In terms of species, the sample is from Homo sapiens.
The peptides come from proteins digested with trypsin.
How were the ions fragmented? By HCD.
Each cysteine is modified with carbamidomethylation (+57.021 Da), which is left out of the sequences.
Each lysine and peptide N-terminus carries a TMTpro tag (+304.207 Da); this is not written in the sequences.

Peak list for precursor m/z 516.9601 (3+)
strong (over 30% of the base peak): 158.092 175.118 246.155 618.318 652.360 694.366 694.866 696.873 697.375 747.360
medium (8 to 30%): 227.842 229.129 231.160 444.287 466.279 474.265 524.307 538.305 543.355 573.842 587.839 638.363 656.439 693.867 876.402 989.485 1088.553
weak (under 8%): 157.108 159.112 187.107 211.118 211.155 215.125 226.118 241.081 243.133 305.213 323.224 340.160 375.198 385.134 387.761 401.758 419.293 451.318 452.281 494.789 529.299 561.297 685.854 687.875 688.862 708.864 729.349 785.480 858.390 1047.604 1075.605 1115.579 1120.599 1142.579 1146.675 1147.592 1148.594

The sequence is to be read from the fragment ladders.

Precursor record: m/z 516.9601 | charge 3+ | neutral mass 1547.858 Da.

y ions, from the C-terminus, starting at water plus a proton (19.018):
y1 175.118: +156.100 = R
y2 246.155: +71.037 = A
y3 375.198: +129.043 = E
y4 474.265: +99.067 = V
y5 561.297: +87.032 = S
y6 618.318: +57.021 = G
y7 747.360: +129.042 = E
y8 876.402: +129.042 = E
y9 989.485: +113.083 = L/I
y10 1088.553: +99.068 = V
Last y ion to whole peptide (MH+): 460.31 = R with the terminal +304.21

Match = RVLEEGSVEAR, mass (calc.) = 1547.859 Da. The mass differences alone cannot distinguish L from I.

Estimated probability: 99%
Annotated peaks:
175.118: y1
246.155: y2
375.198: y3
474.265: y4
561.297: y5
618.318: y6
747.360: y7
876.402: y8
989.485: y9
1088.553: y10
231.160: b1(2+)
401.758: b4(2+)
466.279: b5(2+)
494.789: b6(2+)
1075.605: b7
538.305: b7(2+)
587.839: b8(2+)
652.360: b9(2+)
687.875: b10(2+)
157.108: y1-H2O
158.092: y1-NH3
229.129: y2-NH3
729.349: y7-H2O
858.390: y8-H2O
543.355: b2-NH3
656.439: b3-NH3
785.480: b4-NH3
529.299: b7-H2O(2+)
1047.604: a7
159.112: internal SV-CO
187.107: internal SV
243.133: internal LE
305.213: cleaved tag